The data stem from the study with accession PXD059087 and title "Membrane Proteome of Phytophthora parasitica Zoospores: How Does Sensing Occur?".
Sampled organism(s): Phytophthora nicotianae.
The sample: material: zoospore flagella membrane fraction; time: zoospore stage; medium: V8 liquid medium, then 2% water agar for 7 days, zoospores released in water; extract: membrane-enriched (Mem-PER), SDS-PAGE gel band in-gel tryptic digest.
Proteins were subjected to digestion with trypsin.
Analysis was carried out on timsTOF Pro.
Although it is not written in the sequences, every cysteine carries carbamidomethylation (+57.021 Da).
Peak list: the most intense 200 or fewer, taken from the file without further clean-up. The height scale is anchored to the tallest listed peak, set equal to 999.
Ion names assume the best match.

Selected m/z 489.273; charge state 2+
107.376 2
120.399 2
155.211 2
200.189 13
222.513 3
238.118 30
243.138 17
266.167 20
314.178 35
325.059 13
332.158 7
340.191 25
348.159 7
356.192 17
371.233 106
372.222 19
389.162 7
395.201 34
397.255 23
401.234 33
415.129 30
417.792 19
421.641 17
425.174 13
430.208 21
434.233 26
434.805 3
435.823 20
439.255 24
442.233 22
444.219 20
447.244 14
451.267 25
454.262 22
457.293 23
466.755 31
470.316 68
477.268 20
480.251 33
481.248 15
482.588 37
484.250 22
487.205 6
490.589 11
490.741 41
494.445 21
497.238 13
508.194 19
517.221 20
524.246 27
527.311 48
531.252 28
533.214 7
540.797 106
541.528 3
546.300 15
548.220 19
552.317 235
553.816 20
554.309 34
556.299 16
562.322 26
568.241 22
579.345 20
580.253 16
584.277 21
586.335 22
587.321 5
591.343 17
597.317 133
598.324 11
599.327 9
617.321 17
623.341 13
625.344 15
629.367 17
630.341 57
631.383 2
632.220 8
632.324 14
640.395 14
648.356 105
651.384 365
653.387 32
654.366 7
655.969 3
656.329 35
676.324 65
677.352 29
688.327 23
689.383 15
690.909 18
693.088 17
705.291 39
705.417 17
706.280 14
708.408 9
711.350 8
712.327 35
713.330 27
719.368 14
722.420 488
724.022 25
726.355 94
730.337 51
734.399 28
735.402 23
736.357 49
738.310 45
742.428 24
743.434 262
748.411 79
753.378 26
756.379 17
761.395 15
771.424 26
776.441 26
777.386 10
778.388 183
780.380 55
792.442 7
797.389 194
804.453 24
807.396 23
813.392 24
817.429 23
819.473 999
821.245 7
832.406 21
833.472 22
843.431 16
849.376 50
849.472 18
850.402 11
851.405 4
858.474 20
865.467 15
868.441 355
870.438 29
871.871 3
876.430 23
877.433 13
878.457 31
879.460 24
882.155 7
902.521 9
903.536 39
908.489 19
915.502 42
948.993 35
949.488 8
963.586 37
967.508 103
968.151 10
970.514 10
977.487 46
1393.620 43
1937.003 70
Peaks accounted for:
238.12 b3-H2O
401.23 y7-H2O 2+
451.27 y3
477.27 int. VTLY
552.32 y4
651.38 y5
722.42 y6
819.47 y7
ID: ASPAVTLYR, 0.95
Mods: none
Chemical formula: C44H72N12O13
Calculated mass: 976.5342 Da
Share of listed intensity explained: 32%
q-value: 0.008
Observed mass: 976.531 Da
Order not shown by the fragments: A1-S2, L7-R9